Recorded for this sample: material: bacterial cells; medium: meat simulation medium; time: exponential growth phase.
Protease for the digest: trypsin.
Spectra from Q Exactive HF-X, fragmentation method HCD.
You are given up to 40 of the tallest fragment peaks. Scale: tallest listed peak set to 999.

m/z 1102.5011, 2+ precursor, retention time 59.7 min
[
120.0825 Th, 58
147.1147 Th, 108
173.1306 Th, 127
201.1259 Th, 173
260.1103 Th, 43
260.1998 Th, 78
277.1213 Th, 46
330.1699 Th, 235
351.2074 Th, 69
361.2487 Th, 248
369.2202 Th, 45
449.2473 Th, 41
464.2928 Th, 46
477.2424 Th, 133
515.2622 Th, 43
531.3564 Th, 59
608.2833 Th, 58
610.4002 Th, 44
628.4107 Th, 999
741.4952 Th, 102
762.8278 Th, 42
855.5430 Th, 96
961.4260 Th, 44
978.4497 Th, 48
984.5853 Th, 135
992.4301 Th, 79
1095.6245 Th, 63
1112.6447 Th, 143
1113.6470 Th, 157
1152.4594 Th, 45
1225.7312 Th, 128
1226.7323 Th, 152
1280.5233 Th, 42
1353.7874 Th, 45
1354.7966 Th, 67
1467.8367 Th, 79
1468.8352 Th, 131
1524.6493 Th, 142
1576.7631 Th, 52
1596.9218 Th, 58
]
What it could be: {"LFSFNAPFGAC[Carbamidomethyl]PDC[Carbamidomethyl]DGLGMK": "fairly confident, 90%"}
Modifications: carbamidomethylation on C11 and carbamidomethylation on C14; Calculated monoisotopic mass: 2202.9537 Da; Mass error: +15.4 ppm; Share of listed intensity explained: 11%; Backbone bonds with an ion: 5 of 19; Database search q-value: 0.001; From protein: UvrABC system protein A (uvrA, A0AAW9JU16); Residues: 266-285
Peak labels: [(120.0825, "immonium F"), (147.1147, "y1"), (762.8278, "y14(2+)"), (992.4301, "y9"), (1152.4594, "y10"), (1280.5233, "y12"), (1524.6493, "y14")]
Further peaks fit a co-eluting peptide: SLEFMQNQLQENLPGLTIK, charge 2, m/z 1102.09; its peaks: b2 201.1259, y2 260.1998, b3 330.1699, y3 361.2487, b4 477.2424, y5 531.3564, b5 608.2833, y6 628.4107, y7 741.4952, y8 855.5430, b8 978.4497, y9 984.5853, y10 1112.6447, y11 1225.7312, y12 1353.7874, y13 1467.8367